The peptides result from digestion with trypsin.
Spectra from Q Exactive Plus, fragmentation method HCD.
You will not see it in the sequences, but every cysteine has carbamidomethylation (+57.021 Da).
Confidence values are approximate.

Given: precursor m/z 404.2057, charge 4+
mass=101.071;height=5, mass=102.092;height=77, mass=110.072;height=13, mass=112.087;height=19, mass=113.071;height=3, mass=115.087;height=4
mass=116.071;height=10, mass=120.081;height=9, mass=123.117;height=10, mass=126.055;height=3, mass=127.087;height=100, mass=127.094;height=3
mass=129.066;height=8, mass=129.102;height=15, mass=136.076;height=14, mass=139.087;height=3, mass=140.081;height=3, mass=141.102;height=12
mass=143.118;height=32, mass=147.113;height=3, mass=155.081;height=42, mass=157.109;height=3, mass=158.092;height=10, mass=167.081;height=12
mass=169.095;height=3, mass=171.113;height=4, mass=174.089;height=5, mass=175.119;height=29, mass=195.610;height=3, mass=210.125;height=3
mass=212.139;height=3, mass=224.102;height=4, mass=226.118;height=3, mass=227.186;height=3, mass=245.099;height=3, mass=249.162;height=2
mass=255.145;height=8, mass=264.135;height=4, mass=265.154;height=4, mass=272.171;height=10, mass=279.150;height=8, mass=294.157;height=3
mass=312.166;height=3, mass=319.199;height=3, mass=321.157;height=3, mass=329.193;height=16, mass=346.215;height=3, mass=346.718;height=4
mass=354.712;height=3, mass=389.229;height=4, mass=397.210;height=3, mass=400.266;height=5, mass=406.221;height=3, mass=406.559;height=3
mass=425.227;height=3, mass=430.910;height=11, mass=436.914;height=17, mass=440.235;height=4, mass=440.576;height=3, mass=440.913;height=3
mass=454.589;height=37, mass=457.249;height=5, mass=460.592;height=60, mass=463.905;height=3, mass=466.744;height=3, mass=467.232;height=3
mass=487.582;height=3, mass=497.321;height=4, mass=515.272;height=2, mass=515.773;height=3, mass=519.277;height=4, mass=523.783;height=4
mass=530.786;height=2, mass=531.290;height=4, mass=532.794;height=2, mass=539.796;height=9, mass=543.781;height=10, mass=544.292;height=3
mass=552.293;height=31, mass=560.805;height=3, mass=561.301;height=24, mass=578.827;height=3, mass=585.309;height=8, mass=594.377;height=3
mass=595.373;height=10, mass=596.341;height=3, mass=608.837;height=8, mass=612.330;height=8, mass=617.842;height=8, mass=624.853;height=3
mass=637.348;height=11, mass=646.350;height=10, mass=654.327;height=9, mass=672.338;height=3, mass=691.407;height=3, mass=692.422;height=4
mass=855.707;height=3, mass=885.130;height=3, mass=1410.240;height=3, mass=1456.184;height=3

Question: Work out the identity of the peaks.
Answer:
- y1, 175.119
- y2, 272.171
- y3, 329.193
- y4, 457.249
- y5, 585.309
- b2, 155.081
- b3, 226.118
- y1-H2O, 157.109
- y1-NH3, 158.092
- y2-NH3, 255.145
- y3-NH3, 312.166
- y6-H3PO4, 654.327
- y10-H3PO4++, 560.805
- a2, 127.087
- Q immonium, 101.071
- R-NH3 immonium, 112.087

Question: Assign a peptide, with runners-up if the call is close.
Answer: GPAGLGPRRS[Phospho]QQGPR
Estimated probability: 0.99
Lower-ranked matches: none close

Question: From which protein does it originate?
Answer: Eukaryotic translation initiation factor 4 gamma 1 (EIF4G1, Q04637), residues 695 to 709.